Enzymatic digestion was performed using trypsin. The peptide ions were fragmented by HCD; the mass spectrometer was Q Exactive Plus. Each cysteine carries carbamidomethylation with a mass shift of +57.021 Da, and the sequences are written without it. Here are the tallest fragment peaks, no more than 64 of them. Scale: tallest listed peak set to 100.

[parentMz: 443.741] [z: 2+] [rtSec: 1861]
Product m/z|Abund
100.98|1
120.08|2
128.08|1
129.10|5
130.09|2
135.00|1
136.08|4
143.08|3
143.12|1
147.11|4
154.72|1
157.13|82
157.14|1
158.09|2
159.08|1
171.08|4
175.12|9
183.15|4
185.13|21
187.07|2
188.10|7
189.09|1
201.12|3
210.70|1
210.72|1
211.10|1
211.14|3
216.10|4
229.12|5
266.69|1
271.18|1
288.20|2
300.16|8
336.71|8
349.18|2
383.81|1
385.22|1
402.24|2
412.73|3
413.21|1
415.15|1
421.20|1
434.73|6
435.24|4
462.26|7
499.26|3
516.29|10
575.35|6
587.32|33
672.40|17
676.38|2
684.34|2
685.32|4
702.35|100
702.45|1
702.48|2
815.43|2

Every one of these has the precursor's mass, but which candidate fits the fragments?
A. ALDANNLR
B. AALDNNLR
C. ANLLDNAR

The peptide is ALDANNLR (A).

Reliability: very strong, 99%
Ion assignments: 157.13 = a2 | 158.09 = y1-NH3 | 159.08 = int. DA-CO | 175.12 = y1 | 185.13 = b2 | 187.07 = int. DA | 201.12 = int. LD-CO | 229.12 = int. LD | 271.18 = y2-NH3 | 288.20 = y2 | 300.16 = b3 | 385.22 = y3-NH3 | 402.24 = y3 | 413.21 = int. ANNL | 415.15 = int. DANN | 499.26 = y4-NH3 | 516.29 = y4 | 587.32 = y5 | 684.34 = y6-H2O | 685.32 = y6-NH3 | 702.35 = y6 | 815.43 = y7
Probably mixed in: NTPLISSR, 2+, precursor 444.25. Ions: 216.10 = b2 | 349.18 = y3 | 462.26 = y4 | 575.35 = y5 | 672.40 = y6